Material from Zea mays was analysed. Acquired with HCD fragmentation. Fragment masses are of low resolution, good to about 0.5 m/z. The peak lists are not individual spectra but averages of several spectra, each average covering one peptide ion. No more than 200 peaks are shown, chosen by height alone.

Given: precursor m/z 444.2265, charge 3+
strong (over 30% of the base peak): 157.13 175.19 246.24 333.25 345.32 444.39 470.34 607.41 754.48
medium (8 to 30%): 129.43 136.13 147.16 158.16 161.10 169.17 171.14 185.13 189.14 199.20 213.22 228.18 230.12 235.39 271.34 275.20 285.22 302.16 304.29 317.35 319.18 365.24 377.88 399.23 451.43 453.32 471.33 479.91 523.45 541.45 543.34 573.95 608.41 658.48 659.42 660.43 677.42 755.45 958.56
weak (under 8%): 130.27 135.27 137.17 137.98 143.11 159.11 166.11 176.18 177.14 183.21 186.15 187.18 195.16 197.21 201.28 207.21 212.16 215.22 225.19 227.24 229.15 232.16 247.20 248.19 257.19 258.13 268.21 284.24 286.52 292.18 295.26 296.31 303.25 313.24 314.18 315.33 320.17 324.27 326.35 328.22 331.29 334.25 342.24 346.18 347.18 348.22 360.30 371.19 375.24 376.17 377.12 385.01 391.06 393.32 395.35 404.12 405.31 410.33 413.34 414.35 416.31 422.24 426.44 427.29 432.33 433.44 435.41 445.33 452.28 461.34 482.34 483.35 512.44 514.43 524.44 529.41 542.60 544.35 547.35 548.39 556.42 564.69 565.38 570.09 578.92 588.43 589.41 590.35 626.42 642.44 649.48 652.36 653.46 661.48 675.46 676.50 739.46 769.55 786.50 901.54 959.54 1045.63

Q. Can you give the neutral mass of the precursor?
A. 1329.658 Da, the result of (m/z minus 1.00728) times 3.

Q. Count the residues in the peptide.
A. Residue count: 12.

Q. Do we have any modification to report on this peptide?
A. No, none to report.

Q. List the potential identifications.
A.
  AITSGFFHHSAR, probability 99%

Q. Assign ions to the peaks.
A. 157.13 is a2 or y1-H2O, 470.34 is y4, 607.41 is y5, 754.48 is y6, 175.19 is y1, 345.32 is a4, 333.25 is y3, 246.24 is y2, 523.45 is y9++, 573.95 is y10++, 479.91 is y8++, 185.13 is b2, 304.29 is y5++, 958.56 is y8, 228.18 is y2-H2O, 543.34 is b10++, 377.88 is y6++, 608.41 is y5 isotope, 471.33 is y4 isotope, 453.32 is y4-NH3, 755.45 is y6 isotope, 451.43 is y7++, 901.54 is y7, 959.54 is y8 isotope, 1045.63 is y9

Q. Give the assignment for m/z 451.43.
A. At m/z 451.43: y7++, corresponding to the last 7 residues (FFHHSAR), charge 2+.

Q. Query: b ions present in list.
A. b2 and b10.